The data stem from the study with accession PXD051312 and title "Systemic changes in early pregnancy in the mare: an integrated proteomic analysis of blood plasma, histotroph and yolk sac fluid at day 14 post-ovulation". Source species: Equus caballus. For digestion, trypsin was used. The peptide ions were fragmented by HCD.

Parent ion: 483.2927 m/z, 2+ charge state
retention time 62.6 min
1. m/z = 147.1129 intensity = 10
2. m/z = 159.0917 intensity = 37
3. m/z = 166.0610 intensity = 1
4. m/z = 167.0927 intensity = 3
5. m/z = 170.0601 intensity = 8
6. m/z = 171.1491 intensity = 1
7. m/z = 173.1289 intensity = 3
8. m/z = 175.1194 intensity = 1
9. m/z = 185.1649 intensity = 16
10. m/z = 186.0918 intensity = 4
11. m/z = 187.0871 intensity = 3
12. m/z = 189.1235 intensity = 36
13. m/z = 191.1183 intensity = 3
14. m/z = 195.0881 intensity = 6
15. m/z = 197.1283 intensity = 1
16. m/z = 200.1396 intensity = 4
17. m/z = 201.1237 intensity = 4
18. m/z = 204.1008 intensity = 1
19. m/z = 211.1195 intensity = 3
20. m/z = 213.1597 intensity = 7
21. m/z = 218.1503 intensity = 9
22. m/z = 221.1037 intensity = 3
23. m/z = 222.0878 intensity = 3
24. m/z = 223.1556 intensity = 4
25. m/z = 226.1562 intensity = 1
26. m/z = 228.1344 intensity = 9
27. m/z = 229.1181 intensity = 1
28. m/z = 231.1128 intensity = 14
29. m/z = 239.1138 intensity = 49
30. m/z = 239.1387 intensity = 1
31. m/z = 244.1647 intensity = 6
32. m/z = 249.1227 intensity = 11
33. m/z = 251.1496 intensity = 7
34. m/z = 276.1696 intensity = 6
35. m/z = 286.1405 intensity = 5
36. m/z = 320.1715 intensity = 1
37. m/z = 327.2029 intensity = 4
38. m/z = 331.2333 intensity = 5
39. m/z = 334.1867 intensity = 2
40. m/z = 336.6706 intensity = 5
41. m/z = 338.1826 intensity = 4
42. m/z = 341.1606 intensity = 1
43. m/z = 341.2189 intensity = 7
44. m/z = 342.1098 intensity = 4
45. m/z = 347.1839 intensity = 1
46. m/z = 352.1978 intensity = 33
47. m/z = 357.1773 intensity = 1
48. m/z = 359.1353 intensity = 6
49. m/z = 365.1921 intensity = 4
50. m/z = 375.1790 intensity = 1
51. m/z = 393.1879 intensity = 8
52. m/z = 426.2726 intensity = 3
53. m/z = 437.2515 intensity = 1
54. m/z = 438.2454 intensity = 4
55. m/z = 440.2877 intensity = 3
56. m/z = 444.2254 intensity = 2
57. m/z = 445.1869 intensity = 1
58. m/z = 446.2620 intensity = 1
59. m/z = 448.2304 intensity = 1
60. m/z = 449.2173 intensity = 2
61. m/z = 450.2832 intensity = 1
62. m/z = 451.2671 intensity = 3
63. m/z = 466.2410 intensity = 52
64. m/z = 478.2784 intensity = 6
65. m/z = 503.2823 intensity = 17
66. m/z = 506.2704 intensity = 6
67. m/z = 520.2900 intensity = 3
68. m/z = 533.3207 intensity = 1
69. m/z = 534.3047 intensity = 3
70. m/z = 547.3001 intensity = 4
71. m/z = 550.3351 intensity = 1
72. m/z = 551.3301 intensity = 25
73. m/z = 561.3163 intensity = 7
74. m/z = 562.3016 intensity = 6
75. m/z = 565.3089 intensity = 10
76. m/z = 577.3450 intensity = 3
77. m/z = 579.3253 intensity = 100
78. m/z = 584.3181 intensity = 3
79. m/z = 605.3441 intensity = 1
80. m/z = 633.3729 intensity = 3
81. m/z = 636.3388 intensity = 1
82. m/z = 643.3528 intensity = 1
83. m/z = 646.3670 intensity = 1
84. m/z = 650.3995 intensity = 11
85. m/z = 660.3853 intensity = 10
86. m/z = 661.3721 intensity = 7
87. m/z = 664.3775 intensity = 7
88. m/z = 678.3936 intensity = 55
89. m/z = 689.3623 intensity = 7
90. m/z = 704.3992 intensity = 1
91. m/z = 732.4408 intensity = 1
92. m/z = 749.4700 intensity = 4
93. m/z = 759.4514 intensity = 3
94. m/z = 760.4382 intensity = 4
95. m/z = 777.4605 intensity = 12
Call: THINIVVIG
Assignment confidence: secure
Other contenders: none
Mods: none | Chemical formula: C44H76N12O12 | Monoisotopic mass: 964.5706 Da | Error: +0.3 ppm | Intensity explained: 65% | Observed mass: 964.571 Da | Peptide ends: one end was not made by the enzyme
Interpreted peaks: {"internal IV-CO": 185.1649, "y2": 189.1235, "internal IN-CO": 200.1396, "a2": 211.1195, "internal IV": 213.1597, "b2-H2O": 221.1037, "internal HI-CO": 223.1556, "internal IN": 228.1344, "b2": 239.1138, "internal HI": 251.1496, "internal NIV": 327.2029, "b3-H2O": 334.1867, "internal INI": 341.2189, "b3": 352.1978, "internal HIN": 365.1921, "internal NIVV": 426.2726, "a4": 438.2454, "internal INIV": 440.2877, "b4-H2O": 448.2304, "b4-NH3": 449.2173, "b4": 466.2410, "internal HINI": 478.2784, "a5": 551.3301, "b5-H2O": 561.3163, "b5-NH3": 562.3016, "b5": 579.3253, "a6": 650.3995, "b6-H2O": 660.3853, "b6-NH3": 661.3721, "b6": 678.3936, "a7": 749.4700, "b7-H2O": 759.4514, "b7-NH3": 760.4382, "b7": 777.4605}